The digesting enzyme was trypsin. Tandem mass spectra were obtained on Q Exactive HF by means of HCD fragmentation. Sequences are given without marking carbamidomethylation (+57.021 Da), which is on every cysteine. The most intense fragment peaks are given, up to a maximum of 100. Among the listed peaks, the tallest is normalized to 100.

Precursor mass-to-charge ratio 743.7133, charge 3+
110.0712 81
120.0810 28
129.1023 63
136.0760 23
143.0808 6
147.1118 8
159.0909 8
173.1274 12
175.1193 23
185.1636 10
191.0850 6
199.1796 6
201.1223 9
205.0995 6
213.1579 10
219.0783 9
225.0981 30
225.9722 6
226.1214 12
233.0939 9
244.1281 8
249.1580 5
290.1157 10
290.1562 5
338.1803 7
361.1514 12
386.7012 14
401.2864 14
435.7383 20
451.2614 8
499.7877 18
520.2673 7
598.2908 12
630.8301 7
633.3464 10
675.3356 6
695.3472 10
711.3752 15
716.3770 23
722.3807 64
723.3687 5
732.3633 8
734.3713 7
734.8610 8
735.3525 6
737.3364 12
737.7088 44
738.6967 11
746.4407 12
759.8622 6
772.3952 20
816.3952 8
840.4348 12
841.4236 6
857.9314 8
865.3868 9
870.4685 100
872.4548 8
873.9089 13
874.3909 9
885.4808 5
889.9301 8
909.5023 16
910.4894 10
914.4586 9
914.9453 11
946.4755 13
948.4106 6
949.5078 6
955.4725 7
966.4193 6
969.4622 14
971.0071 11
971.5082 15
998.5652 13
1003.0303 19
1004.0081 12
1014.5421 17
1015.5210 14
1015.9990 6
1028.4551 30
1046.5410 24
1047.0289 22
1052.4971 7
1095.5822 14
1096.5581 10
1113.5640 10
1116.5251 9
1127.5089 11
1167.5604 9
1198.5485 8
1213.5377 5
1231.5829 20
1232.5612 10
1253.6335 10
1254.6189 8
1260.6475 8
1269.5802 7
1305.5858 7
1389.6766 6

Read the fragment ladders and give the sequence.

The uncharged mass of the precursor at m/z 743.7133 (3+) is 2228.118 Da.

The y-ion series, read from the C-terminus, with a start of 19.018 (water plus a proton):
y1 175.1193: +156.1015 = R
y3 401.2864: +226.1671 = maybe L/I + L/I
y ion 870.4685: +469.1821 = a stretch that the mass alone does not identify
y ion 998.5652: +128.0967 = K
y ion 1260.6475: +262.0823 = a mass that would fit D + F, or D + M(+15.99), or M + M
y ion 1389.6766: +129.0291 = E
What is left from the last y ion to MH+: 839.45 = a stretch that the mass alone does not identify

Reading the b ions from the N-terminus, with a proton (1.007) as the start:
b2 225.0981: +224.0908 = a mass that would fit H + S
b3 338.1803: +113.0822 = L/I
b4 451.2614: +113.0811 = L/I
b5 598.2908: +147.0294 = M(+15.99)
b6 711.3752: +113.0844 = L/I
b7 840.4348: +129.0596 = E
b8 969.4622: +129.0274 = E
b9 1116.5251: +147.0629 = F

b 1116.5251 plus y 998.5652 differs from the neutral mass plus two protons by 115.04 = D

Together the steps give [224.0908 Da]LLM[Oxidation]LEEFDK[469.1821 Da][226.1671 Da]R, with each open stretch written as its mass. L = Leu or Ile.

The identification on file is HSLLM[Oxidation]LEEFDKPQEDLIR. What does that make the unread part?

Gap 224.0908 -> HS (224.091)
Gap 469.1821 -> PQED (469.181)
Gap 226.1671 -> LI (226.168)
Peptide mass: 2228.115 Da (calculated).

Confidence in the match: 0.99
Annotation:
ion	m/z
y_7	870.4685
imm H	110.0712
precursor-CH4SO^3	722.3807
precursor-H2O^3	737.7088
b_2	225.0981
imm F	120.0810
y_17^2	1046.5410
y_1	175.1193
y_7^2	435.7383
b_10	1231.5829
y_16^2	1003.0303
y_8^2	499.7877
b_6	711.3752
y_3	401.2864
b_8	969.4622
y_9-H2O	1095.5822
y_15^2	946.4755
y_8	998.5652
b_5	598.2908
b_7	840.4348
internal SL-CO	173.1274
y_9-NH3	1096.5581
y_11^2	695.3472
b_10-CH4SO	1167.5604
internal SL	201.1223
b_9	1116.5251
internal DK	244.1281
y_14^2	889.9301
b_4	451.2614
y_14-CH4SO^2	857.9314
y_10	1260.6475
b_3	338.1803
y_10^2	630.8301
y_11	1389.6766
y_12^2	759.8622
b_10-H2O	1213.5377